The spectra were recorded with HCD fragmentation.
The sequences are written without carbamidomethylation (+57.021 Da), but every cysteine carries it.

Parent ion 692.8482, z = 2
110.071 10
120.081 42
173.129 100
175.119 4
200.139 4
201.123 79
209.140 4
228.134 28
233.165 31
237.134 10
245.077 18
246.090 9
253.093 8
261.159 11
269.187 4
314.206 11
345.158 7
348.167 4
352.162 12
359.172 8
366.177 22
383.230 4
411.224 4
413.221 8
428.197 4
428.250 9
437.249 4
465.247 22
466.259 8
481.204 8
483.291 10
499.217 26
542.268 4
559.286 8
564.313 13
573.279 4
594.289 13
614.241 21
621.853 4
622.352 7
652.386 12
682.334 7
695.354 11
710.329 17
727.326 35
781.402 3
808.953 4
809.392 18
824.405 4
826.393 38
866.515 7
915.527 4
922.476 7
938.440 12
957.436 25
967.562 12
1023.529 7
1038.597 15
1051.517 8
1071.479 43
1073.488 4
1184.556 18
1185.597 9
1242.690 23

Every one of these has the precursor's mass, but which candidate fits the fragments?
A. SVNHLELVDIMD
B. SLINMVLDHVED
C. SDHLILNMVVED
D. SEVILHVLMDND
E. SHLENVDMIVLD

B fits best.

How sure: 0.90
Fragment annotation: [(499.217, "y4"), (614.241, "y5"), (727.326, "y6"), (826.393, "y7"), (957.436, "y8"), (1071.479, "y9"), (1184.556, "y10"), (201.123, "b2"), (314.206, "b3"), (428.250, "b4"), (559.286, "b5"), (1023.529, "b9"), (245.077, "y2-H2O"), (481.204, "y4-H2O"), (411.224, "b4-NH3"), (542.268, "b5-NH3"), (173.129, "a2"), (200.139, "IN-CO internal"), (209.140, "HV-CO internal"), (228.134, "IN internal"), (237.134, "HV internal"), (246.090, "NM internal"), (253.093, "DH internal"), (345.158, "NMV internal"), (352.162, "DHV internal"), (359.172, "INM internal"), (366.177, "LDH internal"), (465.247, "VLDH internal"), (110.071, "immonium H")]